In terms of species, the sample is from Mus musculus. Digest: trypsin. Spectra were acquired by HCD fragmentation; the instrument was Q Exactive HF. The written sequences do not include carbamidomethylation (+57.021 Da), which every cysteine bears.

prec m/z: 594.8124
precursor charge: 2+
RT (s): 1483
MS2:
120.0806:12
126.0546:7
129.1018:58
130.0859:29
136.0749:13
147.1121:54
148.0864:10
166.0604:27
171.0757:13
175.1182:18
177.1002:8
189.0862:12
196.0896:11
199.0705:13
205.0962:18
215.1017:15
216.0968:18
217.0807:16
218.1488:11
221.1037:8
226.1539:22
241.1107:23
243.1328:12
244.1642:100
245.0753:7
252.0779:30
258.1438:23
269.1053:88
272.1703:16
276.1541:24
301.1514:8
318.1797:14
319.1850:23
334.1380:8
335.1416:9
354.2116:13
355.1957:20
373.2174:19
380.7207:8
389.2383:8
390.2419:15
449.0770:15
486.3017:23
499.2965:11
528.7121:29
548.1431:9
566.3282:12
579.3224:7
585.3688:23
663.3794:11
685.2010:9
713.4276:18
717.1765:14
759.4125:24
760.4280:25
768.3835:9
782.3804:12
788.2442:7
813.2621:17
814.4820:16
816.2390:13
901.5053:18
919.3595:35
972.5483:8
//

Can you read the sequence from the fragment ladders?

Charge 2+ and m/z 594.8124 put the neutral mass of the precursor at 1187.610 Da.

y series, reading in from the C-terminus, initial value water plus a proton (19.018):
y1 175.1182: +156.1004 = R
y2 272.1703: +97.0521 = P
y3 373.2174: +101.0471 = T
y4 486.3017: +113.0843 = L/I
y5 585.3688: +99.0671 = V
y6 713.4276: +128.0588 = Q
y7 814.4820: +101.0544 = T
y8 901.5053: +87.0233 = S
y9 972.5483: +71.0430 = A
Gap between the last y ion and the whole peptide (MH+): 216.07 = a gap that may be D + T, or E + S (this step gives no order)

Sequence with mass gaps: [gap 216.07]ASTQVLTPR. L = Leu or Ile.

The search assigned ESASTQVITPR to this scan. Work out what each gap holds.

- ES: calculated 216.075, observed 216.07
Peptide mass: 1187.615 Da (calculated).

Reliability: 99%
Peak labels: 175.12 is y1 | 189.09 is a2 | 199.07 is b2-H2O | 217.08 is b2 | 272.17 is y2 | 373.22 is y3 | 486.30 is y4 | 585.37 is y5 | 713.43 is y6 | 814.48 is y7 | 901.51 is y8 | 972.55 is y9